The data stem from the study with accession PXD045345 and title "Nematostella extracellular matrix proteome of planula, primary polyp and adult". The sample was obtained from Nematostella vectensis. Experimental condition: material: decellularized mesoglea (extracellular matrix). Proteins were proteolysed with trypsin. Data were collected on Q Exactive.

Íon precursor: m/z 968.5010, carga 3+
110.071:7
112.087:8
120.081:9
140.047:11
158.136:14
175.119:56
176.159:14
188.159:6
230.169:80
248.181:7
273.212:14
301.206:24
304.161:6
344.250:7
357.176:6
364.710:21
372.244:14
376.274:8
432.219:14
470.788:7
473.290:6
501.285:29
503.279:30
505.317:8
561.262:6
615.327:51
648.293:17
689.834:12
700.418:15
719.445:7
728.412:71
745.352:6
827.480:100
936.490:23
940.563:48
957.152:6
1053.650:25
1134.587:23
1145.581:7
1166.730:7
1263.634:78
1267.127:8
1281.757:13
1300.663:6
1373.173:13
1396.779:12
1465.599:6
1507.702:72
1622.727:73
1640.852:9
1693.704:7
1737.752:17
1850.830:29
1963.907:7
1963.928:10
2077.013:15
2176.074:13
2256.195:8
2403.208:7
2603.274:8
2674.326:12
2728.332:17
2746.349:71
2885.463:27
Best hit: (tmt)-AAENLVLLLDDEDEEK(tmt)SEQER
Confidence in the match: 99%
Other candidates: none found
PTMs: a TMT 6/10/11-plex tag on the N-terminus and a TMT 6/10/11-plex tag on K16; Molecular formula: C117[13C]8H205N29[15N]2O47; Theoretical neutral mass: 2902.4813 Da; Mass error: -0.1 ppm; Matched intensity: 76%; Cleavages seen: 20 of 20; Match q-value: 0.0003; From protein: GYF domain-containing protein (NEMVEDRAFT_v1g247227, A7SSZ9); Protein positions: 421-441; Residues whose order the peaks leave open: none
Ions assigned: 112.087 R-NH3 immonium; 175.119 y1; 230.169 intact tag; 273.212 a1; 301.206 b1; 304.161 y2; 344.250 a2; 357.176 ENL internal; 372.244 b2; 432.219 y3; 473.290 a3; 501.285 b3; 503.279 y6(2+); 561.262 y4; 615.327 b4; 648.293 y5; 689.834 y9(2+); 700.418 a5; 728.412 b5; 745.352 y10-H2O(2+); 827.480 b6; 940.563 b7; 1053.650 b8; 1134.587 y7; 1166.730 b9; 1263.634 y8; 1281.757 b10; 1300.663 b19(2+); 1396.779 b11; 1507.702 y10; 1622.727 y11; 1640.852 b13; 1737.752 y12; 1850.830 y13; 1963.928 y14; 2077.013 y15; 2176.074 y16; 2256.195 b16; 2403.208 y18; 2603.274 y20